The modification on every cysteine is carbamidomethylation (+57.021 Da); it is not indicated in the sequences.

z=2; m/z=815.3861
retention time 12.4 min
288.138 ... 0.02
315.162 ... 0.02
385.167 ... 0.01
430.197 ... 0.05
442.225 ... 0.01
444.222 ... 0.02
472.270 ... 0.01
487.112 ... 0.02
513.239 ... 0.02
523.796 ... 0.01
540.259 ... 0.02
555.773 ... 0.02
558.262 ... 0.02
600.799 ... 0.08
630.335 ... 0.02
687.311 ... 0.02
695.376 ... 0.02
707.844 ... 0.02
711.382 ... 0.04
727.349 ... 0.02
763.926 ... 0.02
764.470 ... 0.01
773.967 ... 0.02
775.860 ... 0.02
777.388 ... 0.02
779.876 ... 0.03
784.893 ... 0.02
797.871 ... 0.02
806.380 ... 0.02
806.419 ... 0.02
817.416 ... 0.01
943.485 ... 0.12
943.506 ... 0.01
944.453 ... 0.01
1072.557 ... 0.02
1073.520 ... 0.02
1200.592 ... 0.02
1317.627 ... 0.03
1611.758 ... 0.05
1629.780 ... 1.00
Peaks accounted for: 943.485 is y8+ | 1200.592 is y11+ | 600.799 is y11++ | 707.844 is y13++ | 779.876 is y15++ | 430.197 is b5+ | 558.262 is b7+ | 687.311 is b8+ | 727.349 is y14-H2O++ | 555.773 is b12-H2O++ | 806.380 is prec-H2O++ | 1629.780 is prec+
Top candidate: ASGVDGAEPESKEEPK
Confidence: good, 90%
Elemental formula: C67H108N18O29
Calculated mass: 1628.7530 Da
Explained intensity: 72%
Cleavages seen: 5 of 15
Measured neutral mass: 1628.758 Da
Residues whose order the peaks leave open: S2-G3, V4-D5, G6-A7, P9-K16

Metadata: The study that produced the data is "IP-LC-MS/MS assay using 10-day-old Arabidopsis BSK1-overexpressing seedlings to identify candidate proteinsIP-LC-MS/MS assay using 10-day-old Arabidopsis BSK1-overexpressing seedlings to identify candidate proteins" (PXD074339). Species: Arabidopsis thaliana. Seedling proteins extracted in sucrose/Tris buffer, anti-GFP magnetic bead immunoprecipitation, DTT reduction, iodoacetamide alkylation, trypsin digestion; Easy-nLC 1200 coupled to timsTOF Pro LC-MS/MS. The sample: material: seedlings; time: 10 days; extract: anti-GFP immunoprecipitation. Peptides were produced with trypsin as the protease. Tandem mass spectra were obtained on timsTOF Pro by means of CID fragmentation.